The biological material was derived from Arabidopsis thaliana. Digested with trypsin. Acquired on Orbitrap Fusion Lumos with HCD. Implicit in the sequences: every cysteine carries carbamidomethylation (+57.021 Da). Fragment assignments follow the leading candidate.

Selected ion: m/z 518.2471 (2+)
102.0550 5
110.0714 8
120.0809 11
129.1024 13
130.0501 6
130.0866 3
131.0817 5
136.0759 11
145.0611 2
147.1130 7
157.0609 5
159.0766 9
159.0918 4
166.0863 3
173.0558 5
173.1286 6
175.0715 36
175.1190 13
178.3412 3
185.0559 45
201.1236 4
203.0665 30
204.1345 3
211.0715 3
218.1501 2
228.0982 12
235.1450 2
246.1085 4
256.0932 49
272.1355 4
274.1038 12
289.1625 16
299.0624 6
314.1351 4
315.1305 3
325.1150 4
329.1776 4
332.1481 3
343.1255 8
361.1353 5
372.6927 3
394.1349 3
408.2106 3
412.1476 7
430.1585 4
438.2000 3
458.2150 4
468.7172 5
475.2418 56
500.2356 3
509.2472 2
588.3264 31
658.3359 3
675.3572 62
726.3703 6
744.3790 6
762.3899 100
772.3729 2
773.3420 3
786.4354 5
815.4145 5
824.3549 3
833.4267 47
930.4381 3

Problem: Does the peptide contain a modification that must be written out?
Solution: The answer is no.

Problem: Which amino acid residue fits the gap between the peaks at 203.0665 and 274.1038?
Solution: A gap of 71.0373 fits alanine (A), residue mass 71.0371.

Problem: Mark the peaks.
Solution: y1 = 175.12, y2 = 289.16, y3 = 475.24, y4 = 588.33, y5 = 675.36, y6 = 762.39, y7 = 833.43, b2 = 203.07, b3 = 274.10, b4 = 361.14, y2-NH3 = 272.14, y3-NH3 = 458.22, y5-NH3 = 658.34, y5-H2O++ = 329.18, y6-H2O = 744.38, y6-H2O++ = 372.69, y7-H2O = 815.41, y7-H2O++ = 408.21, b2-H2O = 185.06, b3-H2O = 256.09, b4-H2O = 343.13, b5-H2O = 430.16, a2 = 175.07, a3 = 246.11, int(SA-CO) = 131.08, int(SA) = 159.08, int(SL-CO) = 173.13, int(SL) = 201.12, imm W = 159.09

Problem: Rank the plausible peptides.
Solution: DSASSLWNR (confidence 0.99)

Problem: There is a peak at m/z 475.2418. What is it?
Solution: The ion observed at m/z 475.2418 is y3. It represents the last 3 residues (WNR), charge 1+.